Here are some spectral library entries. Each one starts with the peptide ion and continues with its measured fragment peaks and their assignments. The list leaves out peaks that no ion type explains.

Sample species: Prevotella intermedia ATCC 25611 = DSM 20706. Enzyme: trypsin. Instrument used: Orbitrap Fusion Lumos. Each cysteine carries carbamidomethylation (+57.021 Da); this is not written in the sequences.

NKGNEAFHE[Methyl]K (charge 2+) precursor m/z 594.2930
[110.07, 0.095] = H immonium,[129.10, 0.631] = y1-H2O,[130.09, 0.074] = y1-NH3,[147.11, 0.143] = y1,[225.13, 0.052] = b2-H2O,[226.12, 0.355] = b2-NH3,[243.14, 0.126] = b2,[272.16, 0.070] = y2-H2O,[281.12, 0.069] = internal HE[Methyl],[290.17, 0.112] = y2
[427.23, 0.187] = y3,[449.71, 0.058] = b8(2+),[528.76, 0.051] = y9-NH3(2+),[537.27, 0.256] = y9(2+),[574.30, 0.090] = y4,[585.29, 0.083] = p-H2O(2+),[585.78, 0.307] = p-NH3(2+),[645.34, 0.132] = y5,[761.36, 0.069] = b7,[774.38, 0.097] = y6
[888.42, 0.182] = y7,[898.41, 0.107] = b8,[928.42, 0.068] = y8-NH3,[945.44, 1.000] = y8,[1041.48, 0.064] = b9
Certainty: strong, 90%

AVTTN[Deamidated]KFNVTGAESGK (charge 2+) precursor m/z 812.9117
[129.10, 0.425] = y1-H2O,[130.09, 0.125] = y1-NH3,[143.12, 0.632] = a2,[147.11, 0.107] = y1,[171.11, 0.458] = b2,[204.13, 0.279] = y2,[244.13, 0.312] = internal N[Deamidated]K,[254.15, 0.120] = b3-H2O,[258.11, 0.084] = internal GAE,[272.16, 0.254] = b3
[291.17, 0.512] = y3,[345.18, 0.163] = internal TN[Deamidated]K,[355.20, 0.179] = b4-H2O,[402.20, 0.084] = y4-H2O,[420.21, 0.248] = y4,[491.25, 0.088] = y5,[548.27, 0.308] = y6,[569.30, 0.397] = y11(2+),[626.81, 0.319] = y12(2+),[649.32, 0.559] = y7
[677.34, 0.248] = y13(2+),[718.86, 0.106] = y14-H2O(2+),[719.36, 0.117] = y14-H2O(2+) iso1,[727.86, 0.547] = y14(2+),[748.38, 0.181] = y8,[803.91, 0.168] = p-H2O(2+),[862.42, 0.518] = y9,[1009.49, 1.000] = y10,[1137.59, 0.246] = y11,[1234.60, 0.090] = y12-H2O
[1252.61, 0.625] = y12,[1353.66, 0.215] = y13,[1436.70, 0.100] = y14-H2O,[1454.71, 0.340] = y14
Certainty: very strong, 99%